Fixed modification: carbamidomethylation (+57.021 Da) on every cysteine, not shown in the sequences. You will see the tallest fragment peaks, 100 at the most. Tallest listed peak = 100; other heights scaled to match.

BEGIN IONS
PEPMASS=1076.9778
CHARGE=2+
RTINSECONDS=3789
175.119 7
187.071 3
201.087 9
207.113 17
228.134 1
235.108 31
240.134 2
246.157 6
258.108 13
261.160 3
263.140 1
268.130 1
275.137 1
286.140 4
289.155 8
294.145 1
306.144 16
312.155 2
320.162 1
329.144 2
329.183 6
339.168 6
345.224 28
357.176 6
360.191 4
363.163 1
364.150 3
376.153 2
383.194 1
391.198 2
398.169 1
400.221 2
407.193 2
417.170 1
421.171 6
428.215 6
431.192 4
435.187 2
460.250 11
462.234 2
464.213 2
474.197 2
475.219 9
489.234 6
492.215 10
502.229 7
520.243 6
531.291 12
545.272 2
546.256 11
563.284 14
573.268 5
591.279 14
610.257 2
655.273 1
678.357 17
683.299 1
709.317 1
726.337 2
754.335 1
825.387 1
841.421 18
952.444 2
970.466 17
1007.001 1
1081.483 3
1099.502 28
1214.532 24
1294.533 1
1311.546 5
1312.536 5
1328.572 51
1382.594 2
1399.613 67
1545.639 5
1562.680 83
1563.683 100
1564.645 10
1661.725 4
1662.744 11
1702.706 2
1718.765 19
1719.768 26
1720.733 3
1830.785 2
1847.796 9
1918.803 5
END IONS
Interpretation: AYAEGVYANDEEYFADVAR
Probability correct: 0.99
Runners-up: none
Chemical formula: C96H133N23O34; Mass error: +1.2 ppm; Explained intensity: 84%; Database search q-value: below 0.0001; Protein match: Cobalamin-independent methionine synthase MetE C-terminal/archaeal domain-containing protein (SMACR_00024, A0A8S8ZJT1); Protein positions: 169-187; Taxon: Sordaria macrospora; Residues the ladder does not order: A1-Y2
Identified fragments: 175.119 (y1); 246.157 (y2); 345.224 (y3); 460.250 (y4); 531.291 (y5); 678.357 (y6); 841.421 (y7); 970.466 (y8); 1099.502 (y9); 1214.532 (y10); 1328.572 (y11); 1399.613 (y12); 1562.680 (y13); 1661.725 (y14); 1718.765 (y15); 1847.796 (y16); 235.108 (b2); 306.144 (b3); 435.187 (b4); 492.215 (b5); 591.279 (b6); 754.335 (b7); 825.387 (b8); 1312.536 (b12); 952.444 (y8-18); 1081.483 (y9-18); 1311.546 (y11-17); 1382.594 (y12-17); 1545.639 (y13-17); 1830.785 (y16-17); 417.170 (b4-18); 474.197 (b5-18); 573.268 (b6-18); 1294.533 (b12-18); 207.113 (a2); 407.193 (a4); 464.213 (a5); 563.284 (a6); 187.071 (int EG); 201.087 (int AE); 258.108 (int AEG); 263.140 (int VY); 268.130 (int EGV-18); 286.140 (int EGV); 320.162 (int GVY); 357.176 (int AEGV); 364.150 (int YAE); 391.198 (int GVYA); 421.171 (int YAEG); 1563.683 (y13 M+1); 1719.768 (y15 M+1)

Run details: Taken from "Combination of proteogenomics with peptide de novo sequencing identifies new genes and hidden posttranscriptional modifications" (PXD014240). Organism(s): Sordaria macrospora. Experimental condition: strain: R19027 (wild type); genotype: wild type; genome: PRJNA391581; material: mycelium; time: 7 days; medium: BMM liquid medium; method: trypsin digestion, pH 8. The proteins underwent trypsin digestion.